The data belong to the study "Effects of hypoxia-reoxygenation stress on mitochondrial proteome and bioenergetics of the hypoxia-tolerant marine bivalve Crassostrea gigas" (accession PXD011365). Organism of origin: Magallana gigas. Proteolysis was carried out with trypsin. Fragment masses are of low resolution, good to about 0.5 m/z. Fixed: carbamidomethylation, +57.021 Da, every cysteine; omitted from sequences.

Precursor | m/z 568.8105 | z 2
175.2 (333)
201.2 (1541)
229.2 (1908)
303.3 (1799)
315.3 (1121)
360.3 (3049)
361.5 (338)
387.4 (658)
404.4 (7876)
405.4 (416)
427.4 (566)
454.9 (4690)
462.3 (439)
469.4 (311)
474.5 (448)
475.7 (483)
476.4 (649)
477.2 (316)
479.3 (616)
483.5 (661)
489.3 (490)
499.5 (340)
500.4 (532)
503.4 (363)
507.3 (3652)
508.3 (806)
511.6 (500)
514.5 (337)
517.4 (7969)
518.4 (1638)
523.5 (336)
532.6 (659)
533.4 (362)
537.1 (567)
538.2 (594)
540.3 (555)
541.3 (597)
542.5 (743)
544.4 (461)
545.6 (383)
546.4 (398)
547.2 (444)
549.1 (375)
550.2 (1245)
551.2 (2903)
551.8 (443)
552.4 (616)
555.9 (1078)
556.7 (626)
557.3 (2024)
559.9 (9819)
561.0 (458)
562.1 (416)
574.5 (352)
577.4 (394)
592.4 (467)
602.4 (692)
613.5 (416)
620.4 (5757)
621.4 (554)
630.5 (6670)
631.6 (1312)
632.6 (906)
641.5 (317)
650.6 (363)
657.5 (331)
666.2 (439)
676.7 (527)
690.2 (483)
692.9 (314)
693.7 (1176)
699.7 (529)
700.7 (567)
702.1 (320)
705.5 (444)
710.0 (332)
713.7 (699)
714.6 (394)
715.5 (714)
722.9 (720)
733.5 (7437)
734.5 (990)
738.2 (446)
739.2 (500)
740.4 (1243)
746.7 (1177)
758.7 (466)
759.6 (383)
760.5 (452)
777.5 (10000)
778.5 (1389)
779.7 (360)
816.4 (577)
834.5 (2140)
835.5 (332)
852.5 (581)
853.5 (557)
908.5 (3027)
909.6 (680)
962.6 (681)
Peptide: DLMFLLTQR
Reliability: 99%
PTMs: none
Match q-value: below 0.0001
Assigned peaks: [(175.2, "y1"), (303.3, "y2"), (404.4, "y3"), (517.4, "y4"), (630.5, "y5"), (777.5, "y6"), (908.5, "y7"), (454.9, "y7++"), (229.2, "b2"), (360.3, "b3"), (507.3, "b4"), (620.4, "b5"), (733.5, "b6"), (834.5, "b7"), (962.6, "b8"), (499.5, "y4-H2O"), (500.4, "y4-NH3"), (760.5, "y6-NH3"), (489.3, "b4-H2O"), (602.4, "b5-H2O"), (715.5, "b6-H2O"), (201.2, "a2"), (559.9, "precursor-H2O++"), (361.5, "b3 M+1"), (405.4, "y3 M+1"), (508.3, "b4 M+1"), (518.4, "y4 M+1"), (621.4, "b5 M+1"), (631.6, "y5 M+1"), (734.5, "b6 M+1"), (778.5, "y6 M+1"), (835.5, "b7 M+1"), (909.6, "y7 M+1")]